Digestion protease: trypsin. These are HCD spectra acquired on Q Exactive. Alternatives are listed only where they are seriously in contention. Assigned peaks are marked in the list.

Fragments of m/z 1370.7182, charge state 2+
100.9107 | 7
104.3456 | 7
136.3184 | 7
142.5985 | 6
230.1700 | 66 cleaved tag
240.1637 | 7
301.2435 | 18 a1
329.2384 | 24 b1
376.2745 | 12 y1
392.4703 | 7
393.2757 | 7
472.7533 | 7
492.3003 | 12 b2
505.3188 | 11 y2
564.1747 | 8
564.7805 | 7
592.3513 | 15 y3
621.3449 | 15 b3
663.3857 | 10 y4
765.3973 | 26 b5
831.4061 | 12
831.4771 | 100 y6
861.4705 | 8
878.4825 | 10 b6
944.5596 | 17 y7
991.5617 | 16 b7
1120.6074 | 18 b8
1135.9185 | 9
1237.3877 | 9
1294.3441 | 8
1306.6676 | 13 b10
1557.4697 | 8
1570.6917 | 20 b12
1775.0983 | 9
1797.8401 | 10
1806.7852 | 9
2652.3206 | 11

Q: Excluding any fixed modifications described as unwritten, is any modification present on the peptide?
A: Yes. Modification list: a TMT 6/10/11-plex tag on the N-terminus, methylthio (MMTS) blocking on C11 and a TMT 6/10/11-plex tag on K21.

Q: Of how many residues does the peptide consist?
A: 21 residues.

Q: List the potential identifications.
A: (tmt)-VYEGSILEADC(mmts)DILIPAASEK(tmt)
Conf.: 99%

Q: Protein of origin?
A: Glutamate dehydrogenase 1, mitochondrial (GLUD1, A0A5F9D173), residues 428 to 448.

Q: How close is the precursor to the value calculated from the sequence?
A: Calculated m/z: 1370.7131; error: +3.7 ppm.

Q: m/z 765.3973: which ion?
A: The signal at m/z 765.3973 is annotated b5: the first 5 residues (VYEGS), charge 1+.